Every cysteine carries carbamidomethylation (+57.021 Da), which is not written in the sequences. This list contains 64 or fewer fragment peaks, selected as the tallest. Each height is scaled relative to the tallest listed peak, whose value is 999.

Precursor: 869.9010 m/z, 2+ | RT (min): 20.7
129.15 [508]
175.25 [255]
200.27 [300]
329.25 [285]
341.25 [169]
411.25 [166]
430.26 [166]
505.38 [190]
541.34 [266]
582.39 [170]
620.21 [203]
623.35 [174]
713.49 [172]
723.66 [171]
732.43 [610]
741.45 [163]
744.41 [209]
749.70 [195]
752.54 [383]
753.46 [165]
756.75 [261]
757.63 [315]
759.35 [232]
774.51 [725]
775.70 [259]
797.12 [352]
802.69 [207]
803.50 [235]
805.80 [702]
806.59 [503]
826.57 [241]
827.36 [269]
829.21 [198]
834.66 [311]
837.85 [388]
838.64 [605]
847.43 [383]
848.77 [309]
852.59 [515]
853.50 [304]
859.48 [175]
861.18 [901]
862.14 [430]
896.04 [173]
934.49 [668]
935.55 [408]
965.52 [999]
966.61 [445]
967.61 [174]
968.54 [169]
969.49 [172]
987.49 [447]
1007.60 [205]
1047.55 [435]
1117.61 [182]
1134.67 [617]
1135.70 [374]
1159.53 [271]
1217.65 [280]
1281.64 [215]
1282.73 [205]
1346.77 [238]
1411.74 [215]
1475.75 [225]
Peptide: AKEEM(ox)SLSDLNSQDR
Assignment confidence: very high
Modified residues: oxidation on M5
Chemical formula: C68H115N21O30S
Precursor error: +2.0 ppm
Backbone bonds with an ion: 11 of 14
Residues whose order the peaks leave open: L10-N11, S12-D14
Fragment ions: y1 = 175.25; b2 = 200.27; b3 = 329.25; a4 = 430.26; y4 = 505.38; y6 = 732.43; y14(2+) = 834.66; y7 = 847.43; precursor-18(2+) = 861.18; y8 = 934.49; y8+i = 935.55; b9 = 1007.60; y9 = 1047.55; y10-17 = 1117.61; y10 = 1134.67; y10+i = 1135.70; b11-17 = 1217.65; y11 = 1281.64; y11+i = 1282.73

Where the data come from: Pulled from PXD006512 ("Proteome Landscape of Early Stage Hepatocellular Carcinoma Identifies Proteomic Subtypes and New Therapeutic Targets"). Organism(s): Homo sapiens. Tissue lysed in T-PER, FASP tryptic digestion, high-pH reversed-phase tip fractionation into 6 fractions; nanoLC (C18, 78 min gradient) on Orbitrap Fusion, label-free DDA with HCD and ion-trap MS2. The proteins underwent trypsin digestion. The peptide ions were fragmented by HCD; the mass spectrometer was Orbitrap Fusion. Fragment masses are of low resolution, good to about 0.5 m/z.